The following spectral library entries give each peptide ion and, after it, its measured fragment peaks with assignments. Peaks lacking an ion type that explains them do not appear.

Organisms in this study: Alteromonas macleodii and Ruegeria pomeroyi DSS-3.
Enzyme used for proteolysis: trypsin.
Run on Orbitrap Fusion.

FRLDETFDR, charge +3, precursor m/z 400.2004
[
(158.0924,14) (y1-17)
(175.1187,100) (y1)
(273.1184,14) (y2-17)
(287.1497,34) (b2-17)
(290.1454,44) (y2)
(304.1758,22) (b2)
(385.2188,11) (int. RLD)
(417.2594,5) (b3)
(437.2135,71) (y3)
(515.2571,8) (b4-17)
(517.2532,5) (y8-18(2+))
(532.2874,53) (b4)
(538.2592,20) (y4)
(633.3334,12) (a5)
(649.2903,7) (y5-18)
(661.3298,25) (b5)
]
Probability: 99%

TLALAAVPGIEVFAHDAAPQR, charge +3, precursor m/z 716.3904
[
(155.0814,21) (int. PG)
(157.1334,13) (int. LA-28)
(171.1126,25) (int. AV)
(175.1187,26) (y1)
(185.1283,26) (int. LA)
(187.1439,73) (a2)
(197.1282,12) (b2-18)
(215.1388,64) (b2)
(242.1496,11) (int. AAV)
(256.1651,30) (int. ALA)
(268.1652,24) (b3-18)
(286.1757,58) (b3)
(327.2026,18) (int. ALAA)
(397.2082,27) (int. PGIE)
(400.2278,16) (y3)
(471.2637,11) (y4)
(496.2752,12) (int. PGIEV)
(523.3244,10) (b6-18)
(542.3027,27) (y5)
(657.3276,15) (y6)
(754.3851,100) (y14(2+))
(776.4645,12) (b9-18)
(794.3891,25) (y7)
(803.9208,12) (y15(2+))
(865.4254,25) (y8)
(1012.4937,39) (y9)
(1111.5632,20) (y10)
(1240.6072,16) (y11)
(1507.7633,45) (y14)
]
Probability: 99%

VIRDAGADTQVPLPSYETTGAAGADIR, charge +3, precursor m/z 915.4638
[
(175.1188,32) (y1)
(183.1494,24) (int. PL-28)
(185.1651,17) (a2)
(211.1441,20) (int. PL)
(288.2025,100) (y2)
(300.1549,46) (int. ADI)
(514.2645,19) (b10(2+))
(531.2903,20) (y5)
(602.3235,20) (y6)
(704.8398,43) (y14(2+))
(730.3831,34) (y8)
(798.4042,43) (b8)
(831.4301,31) (y9)
(932.4815,38) (y10)
(1027.5238,56) (b10)
(1061.5212,17) (y11)
(1098.5875,67) (a11)
(1126.5848,66) (b11)
(1224.5980,21) (y12)
(1308.7311,20) (a13)
(1336.7357,34) (b13)
(1408.6669,74) (y14)
(1618.8080,55) (y16)
]
Probability: 99%